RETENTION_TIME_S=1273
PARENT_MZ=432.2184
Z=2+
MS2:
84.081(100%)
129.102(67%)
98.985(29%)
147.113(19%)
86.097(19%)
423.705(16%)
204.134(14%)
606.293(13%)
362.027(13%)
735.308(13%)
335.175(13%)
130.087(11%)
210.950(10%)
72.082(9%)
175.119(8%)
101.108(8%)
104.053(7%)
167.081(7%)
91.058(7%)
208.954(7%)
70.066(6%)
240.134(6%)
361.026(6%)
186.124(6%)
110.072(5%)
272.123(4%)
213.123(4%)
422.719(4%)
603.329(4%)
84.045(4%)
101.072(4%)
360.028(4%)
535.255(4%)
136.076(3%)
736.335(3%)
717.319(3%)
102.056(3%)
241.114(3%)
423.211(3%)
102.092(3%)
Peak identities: 147.113 = y1, 204.134 = y2, 335.175 = y3, 535.255 = y5, 606.293 = y6, 717.319 = b7, 129.102 = y1-H2O, 130.087 = y1-NH3, 186.124 = y2-H2O, 240.134 = b2-H2O, 101.108 = a1, 423.211 = parent-H2O(2+), 423.705 = parent-NH3(2+), 272.123 = EAA internal, 84.045 = E-H2O immonium, 84.081 = K-NH3 immonium, 102.056 = E immonium, 104.053 = M immonium
Matches:
1) KEAAEMGK 0.99
Mods: none; Chemical formula: C35H62N10O13S; Theoretical neutral mass: 862.4219 Da; Precursor mass error: +0.5 ppm; Measured neutral mass: 862.422 Da; Termini: one end was not made by the enzyme

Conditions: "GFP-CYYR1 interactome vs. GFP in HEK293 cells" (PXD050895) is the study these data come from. The sample was prepared from Homo sapiens. Sample conditions: strain: HEK293; material: cell lysate; extract: GFP-Trap affinity pull-down. Proteolysis: trypsin. MS/MS on Q Exactive HF-X, fragmentation by HCD.